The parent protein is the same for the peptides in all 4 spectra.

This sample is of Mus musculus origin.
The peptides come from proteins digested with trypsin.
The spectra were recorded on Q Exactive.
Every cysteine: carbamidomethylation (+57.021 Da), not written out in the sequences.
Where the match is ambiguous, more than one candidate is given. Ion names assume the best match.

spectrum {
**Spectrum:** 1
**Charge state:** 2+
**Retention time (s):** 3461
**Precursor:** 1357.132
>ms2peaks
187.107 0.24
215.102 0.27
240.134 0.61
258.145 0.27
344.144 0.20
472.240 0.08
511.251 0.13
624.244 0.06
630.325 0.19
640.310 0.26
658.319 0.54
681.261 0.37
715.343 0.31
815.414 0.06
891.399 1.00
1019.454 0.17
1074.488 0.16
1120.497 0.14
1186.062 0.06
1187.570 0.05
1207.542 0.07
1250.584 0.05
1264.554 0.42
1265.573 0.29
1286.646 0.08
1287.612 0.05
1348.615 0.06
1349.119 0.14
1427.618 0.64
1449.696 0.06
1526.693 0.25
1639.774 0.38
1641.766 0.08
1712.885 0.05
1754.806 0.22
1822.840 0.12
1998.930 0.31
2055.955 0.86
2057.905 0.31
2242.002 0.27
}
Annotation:
| m/z | ion |
|---|---|
| 187.11 | a2 |
| 215.10 | b2 |
| 240.13 | int EK-H2O |
| 258.15 | int EK |
| 344.14 | b3 |
| 472.24 | b4 |
| 624.24 | y5 |
| 630.33 | a5 |
| 640.31 | b5-H2O |
| 658.32 | b5 |
| 681.26 | y6 |
| 715.34 | b6 |
| 891.40 | y8 |
| 1019.45 | y9 |
| 1074.49 | b9 |
| 1120.50 | y10 |
| 1187.57 | b10 |
| 1207.54 | y11 |
| 1264.55 | y12 |
| 1286.65 | b11 |
| 1348.62 | precursor-NH3++ |
| 1349.12 | precursor-NH3++ iso1 |
| 1427.62 | y13 |
| 1449.70 | b12 |
| 1526.69 | y14 |
| 1639.77 | y15 |
| 1754.81 | y16 |
| 1822.84 | b16 |
| 1998.93 | y18 |
| 2055.96 | y19 |
| 2242.00 | y20 |
Plausible peptides:
1. DVEKWGPFDLVYGSTQPLGSSCDR	very high

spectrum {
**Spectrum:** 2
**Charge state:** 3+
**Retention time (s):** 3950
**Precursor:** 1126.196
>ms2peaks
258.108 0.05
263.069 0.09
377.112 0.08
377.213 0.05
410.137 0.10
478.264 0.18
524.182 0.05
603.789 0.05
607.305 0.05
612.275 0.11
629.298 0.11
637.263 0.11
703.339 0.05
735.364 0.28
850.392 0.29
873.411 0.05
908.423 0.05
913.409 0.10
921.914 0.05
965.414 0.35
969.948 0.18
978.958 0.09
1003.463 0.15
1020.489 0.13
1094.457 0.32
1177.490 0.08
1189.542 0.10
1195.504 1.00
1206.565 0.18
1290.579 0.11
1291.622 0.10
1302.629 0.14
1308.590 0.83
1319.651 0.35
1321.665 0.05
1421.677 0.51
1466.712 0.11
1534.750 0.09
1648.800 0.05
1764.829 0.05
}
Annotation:
| m/z | ion |
|---|---|
| 258.11 | b2 |
| 263.07 | int M(ox)D |
| 377.11 | int M(ox)DN |
| 377.21 | y3 |
| 410.14 | int FM(ox)D |
| 478.26 | y4 |
| 524.18 | int FM(ox)DN |
| 603.79 | b9++ |
| 607.31 | y5 |
| 612.28 | b5-NH3 |
| 629.30 | b5 |
| 735.36 | y6 |
| 850.39 | y7 |
| 873.41 | b7 |
| 913.41 | b14-NH3++ |
| 921.91 | b14++ |
| 965.41 | y8 |
| 969.95 | b15-NH3++ |
| 1003.46 | b8-NH3 |
| 1020.49 | b8 |
| 1094.46 | y9 |
| 1177.49 | y10-H2O |
| 1189.54 | b9-NH3 |
| 1195.50 | y10 |
| 1206.57 | b9 |
| 1290.58 | y11-H2O |
| 1302.63 | b10-NH3 |
| 1308.59 | y11 |
| 1319.65 | b10 |
| 1421.68 | y12 |
| 1466.71 | b11 |
| 1534.75 | y13 |
| 1648.80 | y14 |
Plausible peptides:
1. QESQRPFFWIFM(ox)DNLLLTEDDQETTTR	very high

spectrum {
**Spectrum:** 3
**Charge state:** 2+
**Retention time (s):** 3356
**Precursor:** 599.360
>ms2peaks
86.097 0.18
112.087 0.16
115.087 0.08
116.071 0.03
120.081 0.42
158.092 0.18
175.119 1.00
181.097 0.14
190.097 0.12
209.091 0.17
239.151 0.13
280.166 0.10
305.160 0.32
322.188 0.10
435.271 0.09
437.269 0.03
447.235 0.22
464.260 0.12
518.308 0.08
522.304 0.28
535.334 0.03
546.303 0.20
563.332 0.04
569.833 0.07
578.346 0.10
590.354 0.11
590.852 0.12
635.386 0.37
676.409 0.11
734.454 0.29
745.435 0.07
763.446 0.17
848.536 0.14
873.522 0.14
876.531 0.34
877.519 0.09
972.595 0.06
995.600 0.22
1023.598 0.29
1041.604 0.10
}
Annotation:
| m/z | ion |
|---|---|
| 86.10 | immonium L/I |
| 112.09 | immonium R-NH3 |
| 120.08 | immonium F |
| 158.09 | y1-NH3 |
| 175.12 | y1 |
| 181.10 | a2 |
| 209.09 | b2 |
| 280.17 | a3 |
| 305.16 | y2-NH3 |
| 322.19 | y2 |
| 435.27 | y3 |
| 437.27 | y7-NH3++ |
| 447.24 | b4-NH3 |
| 464.26 | b4 |
| 522.30 | y4 |
| 535.33 | y9-NH3++ |
| 546.30 | b5-NH3 |
| 563.33 | b5 |
| 590.35 | precursor-H2O++ |
| 590.85 | precursor-NH3++ |
| 635.39 | y5 |
| 676.41 | b6 |
| 734.45 | y6 |
| 745.44 | b7-H2O |
| 763.45 | b7 |
| 848.54 | a8 |
| 873.52 | y7-NH3 |
| 876.53 | b8 |
| 972.60 | y8-NH3 |
| 995.60 | a9 |
| 1023.60 | b9 |
Plausible peptides:
1. (pyro)-QPVRVLSLFR	very high

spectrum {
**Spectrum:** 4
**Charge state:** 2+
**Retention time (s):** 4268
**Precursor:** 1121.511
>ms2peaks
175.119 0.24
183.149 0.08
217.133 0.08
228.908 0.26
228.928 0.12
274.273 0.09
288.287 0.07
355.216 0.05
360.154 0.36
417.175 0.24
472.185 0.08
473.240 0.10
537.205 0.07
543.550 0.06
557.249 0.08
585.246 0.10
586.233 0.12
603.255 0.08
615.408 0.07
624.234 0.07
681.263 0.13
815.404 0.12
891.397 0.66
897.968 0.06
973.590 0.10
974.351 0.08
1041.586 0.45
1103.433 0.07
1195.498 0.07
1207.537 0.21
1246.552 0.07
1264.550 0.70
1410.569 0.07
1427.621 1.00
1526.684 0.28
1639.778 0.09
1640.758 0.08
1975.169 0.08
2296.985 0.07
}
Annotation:
| m/z | ion |
|---|---|
| 175.12 | y1 |
| 360.15 | int PFD |
| 417.18 | int GPFD |
| 473.24 | int PFDL |
| 537.21 | y4 |
| 585.25 | b5-H2O |
| 603.26 | b5 |
| 624.23 | y5 |
| 681.26 | y6 |
| 815.40 | b7 |
| 891.40 | y8 |
| 1207.54 | y11 |
| 1246.55 | y12-H2O |
| 1264.55 | y12 |
| 1410.57 | y13-NH3 |
| 1427.62 | y13 |
| 1526.68 | y14 |
| 1639.78 | y15 |
Plausible peptides:
1. WGPFDLVYGSTQPLGSSCDR	very high

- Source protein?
  DNA (cytosine-5)-methyltransferase 3-like (Dnmt3l, Q9CWR8).

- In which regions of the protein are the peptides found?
  QPVRVLSLFR (222-231), DVEKWGPFDLVYGSTQPLGSSCDR (267-290), WGPFDLVYGSTQPLGSSCDR (271-290), QESQRPFFWIFMDNLLLTEDDQETTTR (310-336).

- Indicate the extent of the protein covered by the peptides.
  The peptides cover 61 of the 421 residues, i.e. 14%.